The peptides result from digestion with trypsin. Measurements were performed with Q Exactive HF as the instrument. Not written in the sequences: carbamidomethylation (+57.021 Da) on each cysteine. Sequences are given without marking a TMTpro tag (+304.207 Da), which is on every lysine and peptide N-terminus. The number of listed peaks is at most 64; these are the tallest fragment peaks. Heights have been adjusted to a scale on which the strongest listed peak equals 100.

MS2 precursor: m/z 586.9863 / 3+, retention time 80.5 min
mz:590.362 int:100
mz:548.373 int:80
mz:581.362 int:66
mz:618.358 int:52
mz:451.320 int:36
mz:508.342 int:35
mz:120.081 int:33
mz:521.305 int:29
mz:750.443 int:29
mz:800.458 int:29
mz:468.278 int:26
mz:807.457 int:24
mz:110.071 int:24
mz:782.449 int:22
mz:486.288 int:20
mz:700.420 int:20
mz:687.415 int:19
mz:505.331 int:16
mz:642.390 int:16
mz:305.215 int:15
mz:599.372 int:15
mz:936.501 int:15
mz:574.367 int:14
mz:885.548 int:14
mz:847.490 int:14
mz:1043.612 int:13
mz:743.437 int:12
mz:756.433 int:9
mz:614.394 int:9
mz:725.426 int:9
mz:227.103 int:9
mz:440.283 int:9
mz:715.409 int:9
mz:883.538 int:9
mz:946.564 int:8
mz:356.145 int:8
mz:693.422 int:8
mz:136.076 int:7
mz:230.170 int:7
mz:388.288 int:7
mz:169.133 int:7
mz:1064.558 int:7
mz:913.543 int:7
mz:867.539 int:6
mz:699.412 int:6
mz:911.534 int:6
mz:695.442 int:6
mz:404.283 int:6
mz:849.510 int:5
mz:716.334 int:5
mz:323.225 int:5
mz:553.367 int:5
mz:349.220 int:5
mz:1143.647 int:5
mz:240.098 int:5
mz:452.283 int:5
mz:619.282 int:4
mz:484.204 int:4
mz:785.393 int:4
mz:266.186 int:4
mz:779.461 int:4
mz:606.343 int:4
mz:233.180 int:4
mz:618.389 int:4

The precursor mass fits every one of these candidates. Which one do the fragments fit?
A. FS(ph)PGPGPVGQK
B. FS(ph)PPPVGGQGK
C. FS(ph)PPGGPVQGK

B fits best. Matches among the b and y ions: 5 for A, 10 for B and 7 for C.

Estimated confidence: confident, 99%
Fragment annotation:
120.08	F immonium
305.22	tag ion
451.32	y1
452.28	b1
508.34	y2
521.31	b2-98
618.36	b3-98
618.39	y3-18
619.28	b2
693.42	y4
715.41	b4-98
716.33	b3
750.44	y5
849.51	y6
911.53	b6-98
946.56	y7
1043.61	y8